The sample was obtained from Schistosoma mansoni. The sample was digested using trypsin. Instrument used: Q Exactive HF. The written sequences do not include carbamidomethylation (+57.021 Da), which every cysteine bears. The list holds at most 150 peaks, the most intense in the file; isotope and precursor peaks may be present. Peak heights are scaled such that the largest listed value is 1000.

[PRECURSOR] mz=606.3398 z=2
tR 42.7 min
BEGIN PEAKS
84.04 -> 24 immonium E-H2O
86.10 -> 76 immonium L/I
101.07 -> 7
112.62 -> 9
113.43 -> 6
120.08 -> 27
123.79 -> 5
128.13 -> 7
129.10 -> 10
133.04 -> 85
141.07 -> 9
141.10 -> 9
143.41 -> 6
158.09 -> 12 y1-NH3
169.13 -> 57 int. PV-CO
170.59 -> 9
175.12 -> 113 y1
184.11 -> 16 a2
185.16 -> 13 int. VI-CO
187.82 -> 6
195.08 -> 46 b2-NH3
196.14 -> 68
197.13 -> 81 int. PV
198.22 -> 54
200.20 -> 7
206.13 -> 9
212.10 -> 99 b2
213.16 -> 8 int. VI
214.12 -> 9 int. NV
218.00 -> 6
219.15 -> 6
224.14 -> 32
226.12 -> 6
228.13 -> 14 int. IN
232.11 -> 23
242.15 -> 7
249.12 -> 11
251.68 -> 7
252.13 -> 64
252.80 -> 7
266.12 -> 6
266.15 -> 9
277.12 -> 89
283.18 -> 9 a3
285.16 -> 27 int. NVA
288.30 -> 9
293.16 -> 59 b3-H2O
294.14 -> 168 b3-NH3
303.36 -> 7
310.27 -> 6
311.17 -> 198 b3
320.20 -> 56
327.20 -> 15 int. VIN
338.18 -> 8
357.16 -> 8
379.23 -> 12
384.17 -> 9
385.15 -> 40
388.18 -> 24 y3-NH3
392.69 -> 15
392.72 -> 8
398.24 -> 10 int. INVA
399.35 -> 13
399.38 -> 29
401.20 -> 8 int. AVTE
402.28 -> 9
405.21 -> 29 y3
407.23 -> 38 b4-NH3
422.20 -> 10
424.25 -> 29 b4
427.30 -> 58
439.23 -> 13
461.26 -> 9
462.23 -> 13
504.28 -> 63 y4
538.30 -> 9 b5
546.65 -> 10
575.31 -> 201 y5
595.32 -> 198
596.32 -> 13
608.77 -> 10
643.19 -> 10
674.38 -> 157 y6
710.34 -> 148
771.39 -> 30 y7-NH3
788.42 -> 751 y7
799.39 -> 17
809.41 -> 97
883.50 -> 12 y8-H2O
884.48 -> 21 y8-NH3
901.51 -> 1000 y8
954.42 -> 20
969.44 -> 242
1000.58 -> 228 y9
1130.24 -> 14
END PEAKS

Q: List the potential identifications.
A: NPVINVAVTER - secure, 99%
Apparently also in the isolation window: QLCVDGVTYR (2+), giving 242.15: b2, 338.18: y2, 439.23: y3, 595.32: y5, 710.34: y6, 809.41: y7, 969.44: y8